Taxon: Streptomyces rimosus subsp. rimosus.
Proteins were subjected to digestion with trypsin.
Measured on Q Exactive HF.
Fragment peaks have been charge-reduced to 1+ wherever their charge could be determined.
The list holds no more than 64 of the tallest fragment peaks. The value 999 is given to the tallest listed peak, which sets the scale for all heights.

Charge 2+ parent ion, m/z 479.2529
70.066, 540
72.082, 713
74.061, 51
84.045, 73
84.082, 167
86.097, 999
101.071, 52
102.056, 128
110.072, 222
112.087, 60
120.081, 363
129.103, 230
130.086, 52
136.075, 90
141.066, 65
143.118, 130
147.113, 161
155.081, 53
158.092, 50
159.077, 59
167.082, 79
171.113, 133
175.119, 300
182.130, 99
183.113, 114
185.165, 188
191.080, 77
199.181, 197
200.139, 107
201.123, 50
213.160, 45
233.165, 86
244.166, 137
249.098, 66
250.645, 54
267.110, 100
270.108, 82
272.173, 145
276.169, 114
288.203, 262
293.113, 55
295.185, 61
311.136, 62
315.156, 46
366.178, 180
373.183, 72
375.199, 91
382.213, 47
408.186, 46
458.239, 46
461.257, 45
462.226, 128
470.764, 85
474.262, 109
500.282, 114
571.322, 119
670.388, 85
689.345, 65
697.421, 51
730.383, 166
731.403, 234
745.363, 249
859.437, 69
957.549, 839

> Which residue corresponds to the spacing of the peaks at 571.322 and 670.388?
The match is valine (V): gap 99.066, residue mass 99.068.

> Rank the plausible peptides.
ASEVAPDLR
Probability correct: 0.99

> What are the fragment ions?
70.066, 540 P immonium
72.082, 713 V immonium
74.061, 51 n/a
84.045, 73 E-H2O immonium
84.082, 167 n/a
86.097, 999 L/I immonium
101.071, 52 n/a
102.056, 128 E immonium
110.072, 222 n/a
112.087, 60 R-NH3 immonium
120.081, 363 n/a
129.103, 230 n/a
130.086, 52 n/a
136.075, 90 n/a
141.066, 65 b2-H2O
143.118, 130 n/a
147.113, 161 n/a
155.081, 53 n/a
158.092, 50 y1-NH3
159.077, 59 b2
167.082, 79 n/a
171.113, 133 n/a
175.119, 300 y1
182.130, 99 n/a
183.113, 114 n/a
185.165, 188 n/a
191.080, 77 n/a
199.181, 197 n/a
200.139, 107 n/a
201.123, 50 n/a
213.160, 45 n/a
233.165, 86 n/a
244.166, 137 n/a
249.098, 66 n/a
250.645, 54 y4²⁺
267.110, 100 n/a
270.108, 82 b3-H2O
272.173, 145 n/a
276.169, 114 n/a
288.203, 262 y2
293.113, 55 n/a
295.185, 61 n/a
311.136, 62 n/a
315.156, 46 n/a
366.178, 180 n/a
373.183, 72 n/a
375.199, 91 n/a
382.213, 47 n/a
408.186, 46 n/a
458.239, 46 n/a
461.257, 45 n/a
462.226, 128 n/a
470.764, 85 n/a
474.262, 109 n/a
500.282, 114 y4
571.322, 119 y5
670.388, 85 y6
689.345, 65 n/a
697.421, 51 n/a
730.383, 166 n/a
731.403, 234 n/a
745.363, 249 n/a
859.437, 69 n/a
957.549, 839 n/a

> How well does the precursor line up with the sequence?
Since the calculated m/z is 479.2536, the error works out to -1.5 ppm.

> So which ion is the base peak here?
Peak at m/z 86.097, assigned L/I immonium: the immonium ion of leucine or isoleucine.